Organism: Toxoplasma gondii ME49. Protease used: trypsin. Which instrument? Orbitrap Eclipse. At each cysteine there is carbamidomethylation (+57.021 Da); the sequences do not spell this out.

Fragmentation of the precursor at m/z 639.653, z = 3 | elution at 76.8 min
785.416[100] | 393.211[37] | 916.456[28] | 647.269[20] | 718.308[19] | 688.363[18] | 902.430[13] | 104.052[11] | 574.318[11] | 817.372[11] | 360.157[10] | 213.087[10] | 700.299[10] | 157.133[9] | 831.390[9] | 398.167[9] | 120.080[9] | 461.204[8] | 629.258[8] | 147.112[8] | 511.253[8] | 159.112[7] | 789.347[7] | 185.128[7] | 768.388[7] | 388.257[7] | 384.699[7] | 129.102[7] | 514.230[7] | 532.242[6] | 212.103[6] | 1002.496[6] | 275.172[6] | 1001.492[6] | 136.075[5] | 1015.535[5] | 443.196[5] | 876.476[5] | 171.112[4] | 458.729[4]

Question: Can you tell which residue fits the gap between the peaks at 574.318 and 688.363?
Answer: Here the gap is 114.045, a match for asparagine (N) with its residue mass of 114.043.

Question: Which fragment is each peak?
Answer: {"147.112": "y1 +K", "275.172": "y2 +Q", "388.257": "y3 +I", "574.318": "y5 +GE", "688.363": "y6 +N", "785.416": "y7 +P", "393.211": "y7++", "916.456": "y8 +M", "458.729": "y8++", "1015.535": "y9 +V", "185.128": "b2 +IA", "831.390": "b8", "902.430": "b9 +A", "1001.492": "b10 +V", "129.102": "y1-H2O", "768.388": "y7-NH3", "384.699": "y7-NH3++", "157.133": "a2", "171.112": "internal-AV", "212.103": "internal-PN", "213.087": "internal-PD", "360.157": "internal-PDF", "398.167": "internal-PNGE", "461.204": "internal-PDFT", "511.253": "internal-PNGEI", "532.242": "internal-PDFTA", "647.269": "internal-PDFTAD", "104.052": "imm(M)", "120.080": "imm(F)", "1002.496": "b10 iso1"}

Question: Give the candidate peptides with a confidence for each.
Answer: IAPDFTADAVMPNGEIQK
Probability correct: 0.99

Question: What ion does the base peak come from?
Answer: m/z 785.416 is labelled y7, which refers to the last 7 residues (PNGEIQK), charge 1+.

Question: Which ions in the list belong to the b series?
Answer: b2, b8, b9 and b10.